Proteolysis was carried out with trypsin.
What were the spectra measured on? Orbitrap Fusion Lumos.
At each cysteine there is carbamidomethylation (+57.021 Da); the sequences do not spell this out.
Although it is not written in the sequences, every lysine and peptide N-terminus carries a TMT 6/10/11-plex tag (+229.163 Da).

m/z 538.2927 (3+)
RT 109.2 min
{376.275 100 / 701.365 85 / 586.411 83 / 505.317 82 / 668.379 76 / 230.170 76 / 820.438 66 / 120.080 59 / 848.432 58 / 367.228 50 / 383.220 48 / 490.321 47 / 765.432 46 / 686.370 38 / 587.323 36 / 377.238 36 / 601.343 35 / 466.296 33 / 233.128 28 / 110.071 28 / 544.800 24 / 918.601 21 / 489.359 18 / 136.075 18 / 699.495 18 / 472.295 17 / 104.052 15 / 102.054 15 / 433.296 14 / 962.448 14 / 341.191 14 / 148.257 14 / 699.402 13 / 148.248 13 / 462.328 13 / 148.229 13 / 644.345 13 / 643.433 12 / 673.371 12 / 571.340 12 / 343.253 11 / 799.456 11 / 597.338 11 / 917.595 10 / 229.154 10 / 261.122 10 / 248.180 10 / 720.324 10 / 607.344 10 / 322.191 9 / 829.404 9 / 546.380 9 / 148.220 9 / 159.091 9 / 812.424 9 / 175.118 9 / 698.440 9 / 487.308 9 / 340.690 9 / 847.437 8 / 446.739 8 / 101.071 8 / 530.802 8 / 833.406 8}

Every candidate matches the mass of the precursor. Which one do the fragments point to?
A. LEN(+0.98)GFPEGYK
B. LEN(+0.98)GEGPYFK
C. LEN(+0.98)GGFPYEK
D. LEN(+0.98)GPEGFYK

Choose C, LEN(+0.98)GGFPYEK. The number of matched b and y ions is 5 for A, 5 for B, 11 for C and 5 for D.

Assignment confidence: 99%
Annotation:
* 376.275 = y1
* 505.317 = y2
* 668.379 = y3
* 765.432 = y4
* 383.220 = y4^2+
* 343.253 = b1
* 472.295 = b2
* 587.323 = b3
* 644.345 = b4
* 701.365 = b5
* 848.432 = b6
* 487.308 = y2-18
* 673.371 = a5
* 820.438 = a6
* 233.128 = int(PY-28)
* 261.122 = int(PY)
* 102.054 = imm E
* 120.080 = imm F
* 136.075 = imm Y
* 230.170 = cleaved tag